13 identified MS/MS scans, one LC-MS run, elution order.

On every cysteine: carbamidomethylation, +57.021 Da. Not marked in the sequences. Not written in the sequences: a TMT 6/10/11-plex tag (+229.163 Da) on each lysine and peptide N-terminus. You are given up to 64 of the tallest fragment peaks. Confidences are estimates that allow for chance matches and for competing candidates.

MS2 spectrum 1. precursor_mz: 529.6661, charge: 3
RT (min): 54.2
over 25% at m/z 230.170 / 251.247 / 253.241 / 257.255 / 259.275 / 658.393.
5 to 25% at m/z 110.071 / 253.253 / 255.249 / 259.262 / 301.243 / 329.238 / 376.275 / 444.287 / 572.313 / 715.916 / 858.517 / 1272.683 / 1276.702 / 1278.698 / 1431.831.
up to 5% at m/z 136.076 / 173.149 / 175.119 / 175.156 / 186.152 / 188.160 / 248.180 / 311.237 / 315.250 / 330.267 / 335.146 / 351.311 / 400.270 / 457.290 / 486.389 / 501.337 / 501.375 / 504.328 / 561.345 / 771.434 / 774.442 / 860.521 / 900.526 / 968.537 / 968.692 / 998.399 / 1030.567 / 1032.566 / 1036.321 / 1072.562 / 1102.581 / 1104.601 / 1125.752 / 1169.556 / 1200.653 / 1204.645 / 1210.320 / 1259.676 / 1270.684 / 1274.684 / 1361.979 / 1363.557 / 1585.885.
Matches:
1. VAGDKPGQK (0.90)
Modifications: only the fixed ones
Neutral mass: 1585.976 Da
Residues the ladder does not order: none
Fragment matches: 658.393 y4 | 572.313 b4 | 376.275 y1 | 329.238 b1 | 301.243 a1 | 400.270 b2 | 561.345 y3 | 457.290 b3 | 504.328 y2

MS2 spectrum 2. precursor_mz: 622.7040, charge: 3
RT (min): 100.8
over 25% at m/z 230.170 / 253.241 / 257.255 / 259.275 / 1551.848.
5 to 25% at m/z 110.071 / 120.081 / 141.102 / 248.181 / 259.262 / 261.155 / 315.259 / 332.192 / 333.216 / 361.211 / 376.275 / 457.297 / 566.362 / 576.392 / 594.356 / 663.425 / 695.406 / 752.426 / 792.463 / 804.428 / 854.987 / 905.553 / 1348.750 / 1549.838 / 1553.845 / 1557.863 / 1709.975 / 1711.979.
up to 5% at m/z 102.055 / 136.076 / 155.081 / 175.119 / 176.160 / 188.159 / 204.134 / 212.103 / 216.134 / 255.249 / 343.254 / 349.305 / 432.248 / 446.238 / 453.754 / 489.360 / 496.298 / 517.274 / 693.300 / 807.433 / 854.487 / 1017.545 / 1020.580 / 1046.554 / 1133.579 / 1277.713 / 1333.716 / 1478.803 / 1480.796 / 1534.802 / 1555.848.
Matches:
1. MAGKDIESSIK (0.90)
Modifications: only the fixed ones
Neutral mass: 1865.090 Da
Residues the ladder does not order: G3-K4
Fragment matches: 230.170 whole tag | 376.275 y1 | 663.425 y4 | 905.553 y6 | 792.463 y5 | 361.211 b1 | 333.216 a1 | 576.392 y3 | 1020.580 y7 | 489.360 y2 | 432.248 b2 | 102.055 imm E

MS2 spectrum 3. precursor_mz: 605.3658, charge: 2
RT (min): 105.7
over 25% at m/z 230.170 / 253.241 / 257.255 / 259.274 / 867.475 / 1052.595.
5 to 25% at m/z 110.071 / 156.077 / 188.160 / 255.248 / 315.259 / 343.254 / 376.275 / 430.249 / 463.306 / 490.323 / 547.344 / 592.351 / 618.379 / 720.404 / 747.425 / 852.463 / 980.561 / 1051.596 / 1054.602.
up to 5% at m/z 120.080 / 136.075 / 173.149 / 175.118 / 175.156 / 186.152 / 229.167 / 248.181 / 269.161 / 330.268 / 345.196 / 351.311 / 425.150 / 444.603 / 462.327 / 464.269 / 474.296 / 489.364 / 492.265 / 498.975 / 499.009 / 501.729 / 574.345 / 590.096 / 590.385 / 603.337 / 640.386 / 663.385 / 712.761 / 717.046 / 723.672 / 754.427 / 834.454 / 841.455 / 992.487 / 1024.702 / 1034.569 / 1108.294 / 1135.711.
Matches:
1. LFGAESK (0.99)
Modifications: only the fixed ones
Neutral mass: 1208.717 Da
Residues the ladder does not order: none
Fragment matches: 230.170 whole tag | 867.475 y6 | 343.254 b1 | 720.404 y5 | 315.259 a1 | 376.275 y1 | 747.425 b5 | 463.306 y2 | 547.344 b3 | 592.351 y3 | 618.379 b4 | 490.323 b2 | 663.385 y4 | 120.080 imm F | 590.385 a4 | 834.454 b6 | 462.327 a2 | 574.345 y3-H2O

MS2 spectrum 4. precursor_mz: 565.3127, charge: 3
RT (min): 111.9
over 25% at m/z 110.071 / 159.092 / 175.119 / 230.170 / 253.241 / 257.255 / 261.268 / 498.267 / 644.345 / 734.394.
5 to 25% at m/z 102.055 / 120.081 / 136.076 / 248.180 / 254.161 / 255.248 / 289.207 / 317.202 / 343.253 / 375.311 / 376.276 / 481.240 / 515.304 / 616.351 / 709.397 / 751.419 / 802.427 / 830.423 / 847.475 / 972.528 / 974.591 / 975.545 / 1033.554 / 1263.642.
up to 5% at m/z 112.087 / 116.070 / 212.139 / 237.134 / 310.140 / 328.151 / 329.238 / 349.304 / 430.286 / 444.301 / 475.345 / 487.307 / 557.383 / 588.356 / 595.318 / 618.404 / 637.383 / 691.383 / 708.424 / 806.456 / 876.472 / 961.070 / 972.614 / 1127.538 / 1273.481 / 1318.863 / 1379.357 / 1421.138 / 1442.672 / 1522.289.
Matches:
1. SPTEWIPRPPER (0.99)
Modifications: only the fixed ones
Neutral mass: 1692.916 Da
Residues the ladder does not order: P2-T3, P7-R8, P9-E11
Fragment matches: 734.394 y6-NH3 | 230.170 whole tag | 644.345 b4 | 159.092 imm W | 175.119 y1 | 498.267 y4 | 830.423 b5 | 317.202 b1 | 1263.642 y10-NH3 | 616.351 a4 | 481.240 y4-NH3 | 802.427 a5 | 289.207 a1 | 1033.554 y8-NH3 | 847.475 y7-NH3 | 102.055 imm E | 751.419 y6 | 515.304 b3 | 310.140 PTE-H2O internal | 487.307 a3 | 328.151 PTE internal | 112.087 imm R-NH3

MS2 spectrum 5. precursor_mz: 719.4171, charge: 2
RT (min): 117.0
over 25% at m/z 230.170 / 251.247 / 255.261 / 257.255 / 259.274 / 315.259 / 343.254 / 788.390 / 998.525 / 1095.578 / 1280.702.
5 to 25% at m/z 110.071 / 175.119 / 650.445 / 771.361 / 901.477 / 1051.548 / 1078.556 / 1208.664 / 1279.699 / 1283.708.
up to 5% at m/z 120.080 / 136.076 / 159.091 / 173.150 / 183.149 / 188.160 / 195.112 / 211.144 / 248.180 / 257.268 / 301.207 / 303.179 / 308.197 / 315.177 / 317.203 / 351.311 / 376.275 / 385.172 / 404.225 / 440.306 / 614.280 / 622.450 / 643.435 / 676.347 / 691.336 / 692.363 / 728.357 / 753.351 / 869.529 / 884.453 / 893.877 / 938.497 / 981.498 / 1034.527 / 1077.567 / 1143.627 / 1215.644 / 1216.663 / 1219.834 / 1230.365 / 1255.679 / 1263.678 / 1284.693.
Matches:
1. LPPLPGTETQR (0.99)
Modifications: only the fixed ones
Neutral mass: 1436.820 Da
Residues the ladder does not order: G6-E8
Fragment matches: 1095.578 y10 | 230.170 whole tag | 788.390 y7 | 315.259 a1 | 998.525 y9 | 343.254 b1 | 1078.556 y10-NH3 | 771.361 y7-NH3 | 901.477 y8 | 650.445 b4 | 175.119 y1 | 183.149 PL-CO internal | 622.450 a4 | 308.197 PPL internal | 440.306 b2 | 404.225 y3 | 385.172 PGTE internal | 691.336 y6 | 1077.567 y10-H2O | 981.498 y9-NH3 | 884.453 y8-NH3 | 303.179 y2 | 614.280 PGTETQ internal | 211.144 PL internal | 195.112 PP internal

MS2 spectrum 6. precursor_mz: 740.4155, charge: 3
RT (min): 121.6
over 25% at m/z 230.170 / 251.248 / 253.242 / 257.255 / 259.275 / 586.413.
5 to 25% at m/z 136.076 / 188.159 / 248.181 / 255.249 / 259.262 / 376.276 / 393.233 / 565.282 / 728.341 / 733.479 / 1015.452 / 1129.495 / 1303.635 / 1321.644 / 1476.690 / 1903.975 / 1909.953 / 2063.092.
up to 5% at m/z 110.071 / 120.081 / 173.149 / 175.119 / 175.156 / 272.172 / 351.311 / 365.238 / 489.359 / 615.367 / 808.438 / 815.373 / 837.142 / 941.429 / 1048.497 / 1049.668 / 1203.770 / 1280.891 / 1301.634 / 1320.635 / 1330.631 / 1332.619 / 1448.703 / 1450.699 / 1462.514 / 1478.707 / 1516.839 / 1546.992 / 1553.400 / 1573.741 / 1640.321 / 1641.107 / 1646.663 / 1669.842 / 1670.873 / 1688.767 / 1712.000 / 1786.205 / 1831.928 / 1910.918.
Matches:
1. YGDYSAEGGKFPIK (0.99)
Modifications: only the fixed ones
Neutral mass: 2218.225 Da
Residues the ladder does not order: G2-D3, A6-E7
Fragment matches: 230.170 whole tag | 586.413 y3 | 565.282 b3 | 376.276 y1 | 733.479 y4 | 136.076 imm Y | 728.341 b4 | 1129.495 b9 | 1015.452 b7 | 393.233 b1 | 815.373 b5 | 365.238 a1 | 120.081 imm F | 489.359 y2

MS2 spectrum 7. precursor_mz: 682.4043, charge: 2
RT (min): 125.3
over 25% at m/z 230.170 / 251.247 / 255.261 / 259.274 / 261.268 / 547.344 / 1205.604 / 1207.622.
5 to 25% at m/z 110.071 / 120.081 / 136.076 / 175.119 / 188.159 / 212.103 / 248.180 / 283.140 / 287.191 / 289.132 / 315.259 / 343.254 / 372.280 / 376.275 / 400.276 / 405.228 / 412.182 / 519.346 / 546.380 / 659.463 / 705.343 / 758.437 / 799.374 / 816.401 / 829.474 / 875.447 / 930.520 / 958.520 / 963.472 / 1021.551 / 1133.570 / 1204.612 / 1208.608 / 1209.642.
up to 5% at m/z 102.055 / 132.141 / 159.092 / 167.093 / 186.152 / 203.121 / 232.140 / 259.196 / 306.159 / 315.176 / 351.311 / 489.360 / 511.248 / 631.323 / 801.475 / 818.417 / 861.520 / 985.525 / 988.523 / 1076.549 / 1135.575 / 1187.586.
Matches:
1. ICSDLGLK (0.90)
Modifications: only the fixed ones
Neutral mass: 1362.794 Da
Residues the ladder does not order: S3-D4
Fragment matches: 230.170 whole tag | 376.275 y1 | 705.343 b4 | 1021.551 y7 | 875.447 b6 | 315.259 a1 | 343.254 b1 | 546.380 y3 | 659.463 y4 | 818.417 b5 | 861.520 y6 | 489.360 y2 | 988.523 b7
Another precursor seems to contribute: GIFPNAEVMR (2+), giving 175.119 y1 | 306.159 y2 | 400.276 b2 | 405.228 y3 | 547.344 b3 | 758.437 b5 | 816.401 y7 | 829.474 b6 | 958.520 b7 | 963.472 y8 | 1076.549 y9

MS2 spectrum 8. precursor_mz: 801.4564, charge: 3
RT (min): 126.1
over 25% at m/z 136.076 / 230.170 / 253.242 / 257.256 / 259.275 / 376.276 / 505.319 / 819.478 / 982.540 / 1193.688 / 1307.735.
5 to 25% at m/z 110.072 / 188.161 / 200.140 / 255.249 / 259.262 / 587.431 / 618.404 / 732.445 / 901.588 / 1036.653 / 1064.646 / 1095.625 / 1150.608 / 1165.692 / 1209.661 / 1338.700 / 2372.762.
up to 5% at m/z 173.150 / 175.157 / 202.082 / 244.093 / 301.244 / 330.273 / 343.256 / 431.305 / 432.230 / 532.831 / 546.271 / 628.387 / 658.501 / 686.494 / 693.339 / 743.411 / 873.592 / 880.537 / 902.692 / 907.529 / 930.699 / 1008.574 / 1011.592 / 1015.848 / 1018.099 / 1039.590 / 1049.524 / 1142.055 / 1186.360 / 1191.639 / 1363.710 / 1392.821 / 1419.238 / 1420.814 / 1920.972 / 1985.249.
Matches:
1. KVTNYENLYSNLEK (0.99)
Modifications: only the fixed ones
Neutral mass: 2401.347 Da
Residues the ladder does not order: T3-N4
Fragment matches: 230.170 whole tag | 819.478 y5 | 1307.735 b7 | 982.540 y6 | 376.276 y1 | 505.319 y2 | 136.076 imm Y | 1193.688 b6 | 618.404 y3 | 732.445 y4 | 901.588 b4 | 587.431 b1 | 1064.646 b5 | 1338.700 y9 | 1209.661 y8 | 1036.653 a5 | 1095.625 y7 | 1165.692 a6 | 1420.814 b8 | 686.494 b2 | 1392.821 a8 | 532.831 b5²⁺ | 202.082 SN internal | 873.592 a4 | 1191.639 y8-H2O | 244.093 EN internal | 658.501 a2

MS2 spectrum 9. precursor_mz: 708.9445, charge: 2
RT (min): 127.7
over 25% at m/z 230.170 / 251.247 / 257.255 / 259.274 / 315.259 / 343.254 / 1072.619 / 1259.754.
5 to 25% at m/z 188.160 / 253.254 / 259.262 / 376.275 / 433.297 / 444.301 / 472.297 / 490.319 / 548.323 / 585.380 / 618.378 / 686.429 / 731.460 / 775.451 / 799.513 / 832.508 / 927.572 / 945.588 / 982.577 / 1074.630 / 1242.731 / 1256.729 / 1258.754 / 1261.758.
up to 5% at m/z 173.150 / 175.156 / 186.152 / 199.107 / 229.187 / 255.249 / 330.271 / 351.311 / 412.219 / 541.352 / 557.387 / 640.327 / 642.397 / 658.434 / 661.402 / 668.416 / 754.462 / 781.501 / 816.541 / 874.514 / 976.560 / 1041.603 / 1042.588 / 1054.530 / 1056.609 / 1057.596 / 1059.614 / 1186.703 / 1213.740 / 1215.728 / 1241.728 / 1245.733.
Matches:
1. LELTLQNK (0.99)
Modifications: only the fixed ones
Neutral mass: 1415.874 Da
Residues the ladder does not order: none
Fragment matches: 230.170 whole tag | 315.259 a1 | 343.254 b1 | 472.297 b2 | 686.429 b4 | 585.380 b3 | 376.275 y1 | 731.460 y4 | 618.378 y3 | 490.319 y2 | 927.572 b6 | 799.513 b5 | 832.508 y5 | 1074.630 y7 | 945.588 y6 | 444.301 a2 | 781.501 b5-H2O | 557.387 a3 | 668.416 b4-H2O | 658.434 a4

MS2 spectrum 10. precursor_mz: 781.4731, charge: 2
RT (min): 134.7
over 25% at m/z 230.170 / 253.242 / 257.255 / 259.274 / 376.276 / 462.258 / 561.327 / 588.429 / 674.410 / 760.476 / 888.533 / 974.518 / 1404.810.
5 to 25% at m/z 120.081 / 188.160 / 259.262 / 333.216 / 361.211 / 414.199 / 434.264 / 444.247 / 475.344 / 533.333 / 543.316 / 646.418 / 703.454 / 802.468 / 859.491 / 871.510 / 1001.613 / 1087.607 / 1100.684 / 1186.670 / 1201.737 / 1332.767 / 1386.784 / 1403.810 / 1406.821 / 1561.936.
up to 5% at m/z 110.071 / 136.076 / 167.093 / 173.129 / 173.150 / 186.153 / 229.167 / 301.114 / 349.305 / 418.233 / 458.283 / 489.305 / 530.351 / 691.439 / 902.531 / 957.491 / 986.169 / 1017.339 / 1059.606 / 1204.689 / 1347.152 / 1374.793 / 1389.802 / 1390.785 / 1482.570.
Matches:
1. MTVIQGDLVK (0.99)
Modifications: only the fixed ones
Neutral mass: 1560.932 Da
Residues the ladder does not order: none
Fragment matches: 230.170 whole tag | 561.327 b3 | 462.258 b2 | 974.518 b7 | 376.276 y1 | 674.410 b4 | 888.533 y6 | 760.476 y5 | 588.429 y3 | 361.211 b1 | 1001.613 y7 | 802.468 b5 | 1087.607 b8 | 1201.737 y9 | 333.216 a1 | 475.344 y2 | 533.333 a3 | 1100.684 y8 | 871.510 y6-NH3 | 1186.670 b9 | 1561.936 precursor | 703.454 y4 | 434.264 a2 | 646.418 a4 | 543.316 b3-H2O | 414.199 IQGD internal | 444.247 b2-H2O | 859.491 b6 | 957.491 b7-NH3 | 1059.606 a8 | 301.114 QGD internal

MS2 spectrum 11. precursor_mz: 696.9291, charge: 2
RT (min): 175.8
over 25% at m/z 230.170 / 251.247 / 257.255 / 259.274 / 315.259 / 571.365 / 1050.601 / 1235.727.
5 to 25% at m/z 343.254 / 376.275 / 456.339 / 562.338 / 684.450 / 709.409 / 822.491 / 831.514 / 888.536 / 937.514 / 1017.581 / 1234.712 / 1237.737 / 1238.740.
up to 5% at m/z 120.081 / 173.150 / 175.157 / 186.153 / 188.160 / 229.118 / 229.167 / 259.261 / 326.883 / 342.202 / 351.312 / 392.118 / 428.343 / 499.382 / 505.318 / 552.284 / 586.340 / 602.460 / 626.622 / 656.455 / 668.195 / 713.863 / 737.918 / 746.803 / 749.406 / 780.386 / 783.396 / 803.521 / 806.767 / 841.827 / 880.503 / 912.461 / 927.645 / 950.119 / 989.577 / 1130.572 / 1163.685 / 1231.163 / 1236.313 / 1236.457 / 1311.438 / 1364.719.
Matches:
1. IIDLFGEK (0.99)
Modifications: only the fixed ones
Neutral mass: 1391.844 Da
Residues the ladder does not order: none
Fragment matches: 230.170 whole tag | 571.365 b3 | 1050.601 y7 | 315.259 a1 | 684.450 b4 | 709.409 y4 | 937.514 y6 | 343.254 b1 | 822.491 y5 | 562.338 y3 | 831.514 b5 | 376.275 y1 | 456.339 b2 | 888.536 b6 | 1017.581 b7 | 803.521 a5 | 505.318 y2 | 428.343 a2 | 342.202 IDL internal | 120.081 imm F | 656.455 a4

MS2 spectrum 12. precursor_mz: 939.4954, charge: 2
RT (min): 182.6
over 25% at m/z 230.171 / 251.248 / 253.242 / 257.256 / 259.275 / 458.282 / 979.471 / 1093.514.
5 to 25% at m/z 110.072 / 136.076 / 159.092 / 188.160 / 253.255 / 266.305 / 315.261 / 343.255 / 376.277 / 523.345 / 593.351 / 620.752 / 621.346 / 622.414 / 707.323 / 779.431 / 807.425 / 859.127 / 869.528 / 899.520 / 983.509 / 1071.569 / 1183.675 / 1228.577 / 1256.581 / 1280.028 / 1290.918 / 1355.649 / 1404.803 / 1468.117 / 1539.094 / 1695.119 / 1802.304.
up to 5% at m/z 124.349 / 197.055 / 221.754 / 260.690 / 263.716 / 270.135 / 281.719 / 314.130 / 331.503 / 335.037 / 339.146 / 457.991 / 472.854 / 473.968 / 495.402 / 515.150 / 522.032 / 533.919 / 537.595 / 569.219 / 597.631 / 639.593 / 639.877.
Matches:
1. LDYWGDNYVFK (0.99)
Modifications: only the fixed ones
Neutral mass: 1876.976 Da
Residues the ladder does not order: G5-D6
Fragment matches: 230.171 whole tag | 458.282 b2 | 979.471 b6 | 1093.514 b7 | 523.345 y2 | 376.277 y1 | 621.346 b3 | 343.255 b1 | 593.351 a3 | 1071.569 y7 | 779.431 a4 | 315.261 a1 | 807.425 b4 | 1256.581 b8 | 136.076 imm Y | 1355.649 b9 | 622.414 y3 | 159.092 imm W | 899.520 y5

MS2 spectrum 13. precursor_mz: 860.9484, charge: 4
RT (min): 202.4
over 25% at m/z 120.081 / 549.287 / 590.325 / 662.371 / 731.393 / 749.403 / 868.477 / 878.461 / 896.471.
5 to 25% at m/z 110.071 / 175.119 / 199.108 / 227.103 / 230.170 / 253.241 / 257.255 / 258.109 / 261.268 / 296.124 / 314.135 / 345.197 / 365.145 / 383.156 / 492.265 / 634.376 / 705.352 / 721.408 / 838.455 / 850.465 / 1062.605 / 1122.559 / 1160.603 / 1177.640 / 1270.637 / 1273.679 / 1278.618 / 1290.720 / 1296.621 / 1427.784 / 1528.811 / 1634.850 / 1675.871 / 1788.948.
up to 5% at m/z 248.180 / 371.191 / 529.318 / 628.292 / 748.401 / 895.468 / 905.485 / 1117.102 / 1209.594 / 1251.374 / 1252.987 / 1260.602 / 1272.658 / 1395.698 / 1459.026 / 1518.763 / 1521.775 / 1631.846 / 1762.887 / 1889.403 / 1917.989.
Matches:
1. DFGLSFPESSVQELFTHIDKDGSGTIR (0.99)
Modifications: only the fixed ones
Neutral mass: 3439.764 Da
Residues the ladder does not order: P7-E8, Q12-L14, G22-I26
Fragment matches: 749.403 b5 | 896.471 b6 | 120.081 imm F | 731.393 b5-H2O | 590.325 y6 | 662.371 b4 | 868.477 a6 | 549.287 b3 | 878.461 b6-H2O | 1427.784 y11 | 227.103 PE internal | 1290.720 y10 | 1062.605 y8 | 634.376 a4 | 721.408 a5 | 110.071 imm H | 1675.871 y13 | 199.108 PE-CO internal | 314.135 PES internal | 1528.811 y12 | 230.170 whole tag | 175.119 y1 | 296.124 PES-H2O internal | 1177.640 y9 | 1278.618 b10-H2O | 492.265 b2 | 1296.621 b10 | 345.197 b1 | 258.109 QE internal | 705.352 y7 | 838.455 y13²⁺ | 1160.603 y9-NH3 | 1122.559 b8 | 1273.679 y10-NH3 | 1395.698 b11 | 371.191 QEL internal | 628.292 PESSVQ internal | 1209.594 b9

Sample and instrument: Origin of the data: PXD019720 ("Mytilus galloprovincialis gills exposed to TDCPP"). The sample is from Mytilus galloprovincialis. The sample: run type: fraction series; material: gills; mixed conditions: control, solvent control (acetone) and TDCPP 10 µg/L at 7 and 28 days; extract: high pH reversed-phase peptide fraction; fraction: fraction 6. Protein cleavage by trypsin. Mass spectrometer used: LTQ Orbitrap Elite.